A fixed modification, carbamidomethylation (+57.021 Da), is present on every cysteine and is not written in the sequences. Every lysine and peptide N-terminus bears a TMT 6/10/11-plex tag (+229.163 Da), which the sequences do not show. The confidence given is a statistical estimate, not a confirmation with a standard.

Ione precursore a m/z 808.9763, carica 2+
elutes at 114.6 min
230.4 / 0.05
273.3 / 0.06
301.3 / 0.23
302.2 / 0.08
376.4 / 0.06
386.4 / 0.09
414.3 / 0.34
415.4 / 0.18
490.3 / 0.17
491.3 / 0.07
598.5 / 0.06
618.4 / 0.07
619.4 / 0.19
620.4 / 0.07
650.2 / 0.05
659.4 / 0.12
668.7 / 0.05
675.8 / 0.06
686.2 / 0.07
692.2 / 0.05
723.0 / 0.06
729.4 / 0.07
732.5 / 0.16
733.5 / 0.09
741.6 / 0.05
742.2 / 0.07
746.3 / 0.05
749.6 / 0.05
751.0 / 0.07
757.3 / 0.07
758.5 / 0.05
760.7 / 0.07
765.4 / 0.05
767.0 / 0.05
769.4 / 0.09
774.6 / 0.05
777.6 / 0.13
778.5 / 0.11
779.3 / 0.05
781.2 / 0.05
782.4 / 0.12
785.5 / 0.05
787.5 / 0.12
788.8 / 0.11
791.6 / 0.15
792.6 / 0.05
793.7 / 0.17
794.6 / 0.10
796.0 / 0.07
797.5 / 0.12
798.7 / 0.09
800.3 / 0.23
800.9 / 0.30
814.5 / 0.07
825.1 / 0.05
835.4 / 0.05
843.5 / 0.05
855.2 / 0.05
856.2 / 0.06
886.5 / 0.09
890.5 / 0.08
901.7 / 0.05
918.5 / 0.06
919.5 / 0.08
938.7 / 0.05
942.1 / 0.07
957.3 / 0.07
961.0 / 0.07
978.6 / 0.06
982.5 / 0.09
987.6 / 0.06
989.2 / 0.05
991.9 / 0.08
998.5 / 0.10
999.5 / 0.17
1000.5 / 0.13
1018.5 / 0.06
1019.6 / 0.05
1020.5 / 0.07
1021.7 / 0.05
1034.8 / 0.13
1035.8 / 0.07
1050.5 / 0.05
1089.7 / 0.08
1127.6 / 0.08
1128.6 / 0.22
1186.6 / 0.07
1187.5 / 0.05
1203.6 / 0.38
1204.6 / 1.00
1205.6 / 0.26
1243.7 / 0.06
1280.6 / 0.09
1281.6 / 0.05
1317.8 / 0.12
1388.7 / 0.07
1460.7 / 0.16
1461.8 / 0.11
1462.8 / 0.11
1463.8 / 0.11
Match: ALPSTWIENK (99%)
Modifications: only the fixed ones
Formula: C69[13C]8H123N15[15N]2O20
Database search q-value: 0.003
Source protein: Proto-oncogene tyrosine-protein kinase receptor Ret (RET, P07949)
Protein positions: 1051-1060
Species: Homo sapiens
Measured neutral mass: 1615.938 Da
Residues the ladder does not order: P3-S4
Fragment ions: a1 at 273.3, b1 at 301.3, y1 at 376.4, a2 at 386.4, b2 at 414.3, y2 at 490.3, y2 isotope at 491.3, b4 at 598.5, y3 at 619.4, y3 isotope at 620.4, y4 at 732.5, y4 isotope at 733.5, p-H2O(2+) at 800.3, p-NH3(2+) at 800.9, y5 at 918.5, b7 at 998.5, y7-NH3 at 1089.7, b8 at 1127.6, y8-NH3 at 1186.6, y8-NH3 isotope at 1187.5, y8 at 1203.6

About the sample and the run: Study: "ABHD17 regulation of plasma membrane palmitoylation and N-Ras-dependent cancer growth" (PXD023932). The sample comes from Homo sapiens. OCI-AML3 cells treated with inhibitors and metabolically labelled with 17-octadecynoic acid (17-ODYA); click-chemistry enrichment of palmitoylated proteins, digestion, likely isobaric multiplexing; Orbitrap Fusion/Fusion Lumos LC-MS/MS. The sample: strain: OCI-AML3; material: cells. Proteins were cut into peptides with trypsin. Fragmentation by CID. Fragment m/z values are accurate only to about 0.5.